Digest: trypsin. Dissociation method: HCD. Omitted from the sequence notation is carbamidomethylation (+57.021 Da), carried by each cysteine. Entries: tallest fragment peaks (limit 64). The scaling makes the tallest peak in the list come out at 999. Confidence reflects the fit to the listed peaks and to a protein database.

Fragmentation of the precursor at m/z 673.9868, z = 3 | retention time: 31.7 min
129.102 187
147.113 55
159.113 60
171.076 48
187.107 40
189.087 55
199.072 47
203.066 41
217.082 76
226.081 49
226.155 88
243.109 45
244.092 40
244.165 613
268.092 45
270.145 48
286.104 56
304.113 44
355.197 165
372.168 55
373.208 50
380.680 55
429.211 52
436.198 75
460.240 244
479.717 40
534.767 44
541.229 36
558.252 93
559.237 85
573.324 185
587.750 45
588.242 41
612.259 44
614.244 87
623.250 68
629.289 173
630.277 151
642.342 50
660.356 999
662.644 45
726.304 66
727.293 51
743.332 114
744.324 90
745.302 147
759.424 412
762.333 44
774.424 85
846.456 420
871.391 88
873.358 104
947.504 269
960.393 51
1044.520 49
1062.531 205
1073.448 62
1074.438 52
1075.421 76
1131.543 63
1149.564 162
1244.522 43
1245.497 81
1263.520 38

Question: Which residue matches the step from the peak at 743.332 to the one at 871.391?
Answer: The gap is 128.059, which matches glutamine (Q), residue mass 128.059.

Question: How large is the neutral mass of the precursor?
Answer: 2018.939 Da. Working: subtract the proton mass 1.00728 from the m/z, then multiply by 3.

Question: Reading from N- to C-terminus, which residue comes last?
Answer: Lysine, symbol K.

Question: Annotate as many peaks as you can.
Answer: 147.113 y1 +K, 244.165 y2 +P, 373.208 y3 +E, 187.107 y3 2+, 460.240 y4 +S, 573.324 y5 +L, 660.356 y6 +S, 759.424 y7 +V, 846.456 y8 +S, 947.504 y9 +T, 1062.531 y10 +D, 1149.564 y11 +S, 429.211 b4, 558.252 b5 +E, 629.289 b6 +A, 743.332 b7 +N, 372.168 b7 2+, 871.391 b8 +Q, 436.198 b8 2+, 479.717 b9 2+ +S, 1073.448 b10 +D, 587.750 b11 2+ +T, 129.102 y1-H2O, 226.155 y2-H2O, 355.197 y3-H2O, 642.342 y6-H2O, 1044.520 y10-H2O, 1131.543 y11-H2O, 541.229 b5-NH3, 612.259 b6-NH3, 726.304 b7-NH3, 171.076 int. TS-H2O, 189.087 int. TS, 199.072 int. DT-H2O, 203.066 int. SD, 217.082 int. DT, 243.109 int. NQ, 286.104 int. SDT-H2O, 304.113 int. SDT

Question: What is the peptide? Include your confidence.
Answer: KANDEANQSDTSVSLSEPK (confident, 99%)